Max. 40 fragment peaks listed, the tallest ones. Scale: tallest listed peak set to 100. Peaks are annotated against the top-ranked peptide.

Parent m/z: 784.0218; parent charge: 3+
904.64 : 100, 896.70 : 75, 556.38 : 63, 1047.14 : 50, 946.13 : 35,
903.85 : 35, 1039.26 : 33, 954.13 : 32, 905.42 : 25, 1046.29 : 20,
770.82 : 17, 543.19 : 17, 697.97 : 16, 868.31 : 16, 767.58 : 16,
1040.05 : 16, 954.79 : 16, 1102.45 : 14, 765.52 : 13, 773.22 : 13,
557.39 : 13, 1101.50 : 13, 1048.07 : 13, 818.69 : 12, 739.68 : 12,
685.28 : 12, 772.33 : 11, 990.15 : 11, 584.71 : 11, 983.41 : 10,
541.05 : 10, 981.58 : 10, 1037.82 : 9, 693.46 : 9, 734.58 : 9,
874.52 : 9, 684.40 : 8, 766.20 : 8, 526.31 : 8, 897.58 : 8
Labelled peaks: [(904.64, "y15^2"), (556.38, "y4"), (1047.14, "y18^2"), (946.13, "b17^2"), (954.13, "y16^2"), (543.19, "b5"), (868.31, "y7"), (557.39, "y4 M+1"), (818.69, "y13^2"), (983.41, "y8"), (684.40, "y5 or b12^2")]
Possible sequences:
  WADAVGDESYAW[Oxidation]DALQPHFR (35%)
  something unlisted (65%)
Measured neutral mass: 2349.044 Da

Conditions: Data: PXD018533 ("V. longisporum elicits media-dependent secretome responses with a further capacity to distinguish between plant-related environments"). Species of origin: Verticillium longisporum. The study compares the secreted proteins (exoproteome) of the vascular plant pathogen Verticillium longisporum grown in different media, including non-plant media, pectin-rich simulated xylem medium and xylem sap extracted from Brassica napus. Pre-grown mycelium was shifted into each medium for four days, and supernatant proteins were analysed by gel-based label-free LC-MS/MS. Enzyme: trypsin. Instrument: LTQ Orbitrap Velos; fragmentation: CID. Fragments were measured at unit resolution, so match them within 0.5 m/z.